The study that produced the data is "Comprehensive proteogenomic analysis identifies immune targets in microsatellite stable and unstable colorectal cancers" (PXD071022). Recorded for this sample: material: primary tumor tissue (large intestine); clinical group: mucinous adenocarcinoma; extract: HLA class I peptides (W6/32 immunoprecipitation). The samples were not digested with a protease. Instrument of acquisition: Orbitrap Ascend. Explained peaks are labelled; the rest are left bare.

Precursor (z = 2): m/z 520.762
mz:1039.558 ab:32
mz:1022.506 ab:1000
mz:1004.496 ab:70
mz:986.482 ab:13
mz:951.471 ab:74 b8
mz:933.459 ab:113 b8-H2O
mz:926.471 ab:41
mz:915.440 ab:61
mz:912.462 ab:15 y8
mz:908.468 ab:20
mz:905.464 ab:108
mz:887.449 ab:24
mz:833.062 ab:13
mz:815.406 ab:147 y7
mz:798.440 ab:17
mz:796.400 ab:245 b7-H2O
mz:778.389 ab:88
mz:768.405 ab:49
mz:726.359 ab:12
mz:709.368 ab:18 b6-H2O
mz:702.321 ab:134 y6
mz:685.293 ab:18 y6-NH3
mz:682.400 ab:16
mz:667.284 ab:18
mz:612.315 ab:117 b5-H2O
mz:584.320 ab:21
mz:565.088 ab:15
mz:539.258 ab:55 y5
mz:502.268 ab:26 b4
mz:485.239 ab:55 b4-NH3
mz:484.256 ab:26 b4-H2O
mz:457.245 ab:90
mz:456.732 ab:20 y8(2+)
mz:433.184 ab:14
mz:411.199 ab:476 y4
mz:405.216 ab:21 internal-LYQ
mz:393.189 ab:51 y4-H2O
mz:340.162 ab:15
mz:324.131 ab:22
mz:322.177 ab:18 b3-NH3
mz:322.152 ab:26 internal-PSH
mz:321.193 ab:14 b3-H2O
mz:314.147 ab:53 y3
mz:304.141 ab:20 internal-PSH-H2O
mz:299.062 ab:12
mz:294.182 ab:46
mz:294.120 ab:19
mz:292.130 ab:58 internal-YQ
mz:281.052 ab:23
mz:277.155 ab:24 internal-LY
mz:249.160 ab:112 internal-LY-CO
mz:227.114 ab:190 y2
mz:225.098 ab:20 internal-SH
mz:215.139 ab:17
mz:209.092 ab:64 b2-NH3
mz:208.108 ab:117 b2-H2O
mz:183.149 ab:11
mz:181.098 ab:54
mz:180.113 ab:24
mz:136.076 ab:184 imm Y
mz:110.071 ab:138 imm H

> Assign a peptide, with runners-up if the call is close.
QPLYQPSHA (0.99)

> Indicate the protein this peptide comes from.
Caprin-1 (CAPRIN1, Q14444), residues 446 to 454.

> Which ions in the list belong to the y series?
y2, y3, y4, y5, y6, y7 and y8.

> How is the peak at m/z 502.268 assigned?
It is b4 at m/z 502.268: the first 4 residues (QPLY), charge 1+.

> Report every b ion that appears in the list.
b4 and b8.